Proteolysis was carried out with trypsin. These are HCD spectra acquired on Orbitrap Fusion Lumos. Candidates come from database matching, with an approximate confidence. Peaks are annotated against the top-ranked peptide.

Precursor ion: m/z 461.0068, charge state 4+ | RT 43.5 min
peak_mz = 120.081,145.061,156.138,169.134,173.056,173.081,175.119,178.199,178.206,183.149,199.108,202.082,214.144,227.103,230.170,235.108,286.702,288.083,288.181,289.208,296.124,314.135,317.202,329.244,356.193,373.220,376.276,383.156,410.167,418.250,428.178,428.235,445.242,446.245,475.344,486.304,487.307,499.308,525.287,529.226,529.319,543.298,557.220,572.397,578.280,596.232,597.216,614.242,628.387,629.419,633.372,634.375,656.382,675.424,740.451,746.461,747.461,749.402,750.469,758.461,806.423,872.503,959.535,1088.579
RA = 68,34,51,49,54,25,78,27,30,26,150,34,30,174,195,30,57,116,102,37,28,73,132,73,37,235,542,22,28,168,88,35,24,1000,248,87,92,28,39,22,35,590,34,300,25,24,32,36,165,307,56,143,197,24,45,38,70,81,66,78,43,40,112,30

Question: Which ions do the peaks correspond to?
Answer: 446.245 [b2], 543.298 [b3], 376.276 [y1], 629.419 [y4], 572.397 [y3], 475.344 [y2], 656.382 [b4], 230.170 [whole tag], 227.103 [int(EP)], 418.250 [a2], 628.387 [a4], 199.108 [int(EP-CO)], 317.202 [b1], 959.535 [y7], 428.178 [int(PESN)], 758.461 [y5], 314.135 [int(PES)], 286.702 [y3^2], 740.451 [y5-H2O], 872.503 [y6], 525.287 [b3-H2O], 289.208 [a1], 614.242 [int(PESNEG)], 428.235 [b2-H2O], 557.220 [int(PESNE)], 202.082 [int(SN)], 1088.579 [y8], 296.124 [int(PES-H2O)]

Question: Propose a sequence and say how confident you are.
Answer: (tmt)-SEPIPESNEGPVK(tmt)
Conf.: almost certain, 99%
Competing matches: -